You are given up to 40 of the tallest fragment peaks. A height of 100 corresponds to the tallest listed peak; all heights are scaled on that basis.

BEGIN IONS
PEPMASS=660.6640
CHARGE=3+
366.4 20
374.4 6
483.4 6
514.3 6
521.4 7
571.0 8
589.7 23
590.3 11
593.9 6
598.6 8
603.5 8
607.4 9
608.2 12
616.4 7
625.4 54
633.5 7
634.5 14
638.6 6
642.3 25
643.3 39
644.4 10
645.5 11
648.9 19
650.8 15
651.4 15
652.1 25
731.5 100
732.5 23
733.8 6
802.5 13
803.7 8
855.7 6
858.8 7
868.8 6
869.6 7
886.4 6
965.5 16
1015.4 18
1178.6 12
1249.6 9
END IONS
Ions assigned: 374.4 y3; 521.4 y4; 634.5 y5; 731.5 y6; 366.4 y6²⁺; 802.5 y7; 965.5 y8; 483.4 y8²⁺; 869.6 y15²⁺; 514.3 b5; 643.3 b6; 886.4 b8; 1015.4 b9; 1178.6 b10; 589.7 b10²⁺; 1249.6 b11; 625.4 b11²⁺; 644.4 b6+i; 732.5 y6+i; 803.7 y7+i
Match: IEEAAEGWEYAPLFNLK, near certain, 99%
Modified residues: none | Chemical formula: C93H134N20O28 | Intensity explained: 65% | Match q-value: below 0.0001 | Measured neutral mass: 1978.970 Da | Residues the ladder does not order: I1-E2, E3-A5, G7-W8, N15-K17

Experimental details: Source species: Magallana gigas. Recorded for this sample: material: gill mitochondria; extract: phosphoprotein-enriched mitochondrial proteins. Proteins were digested with trypsin. Fragments were measured at unit resolution, so match them within 0.5 m/z.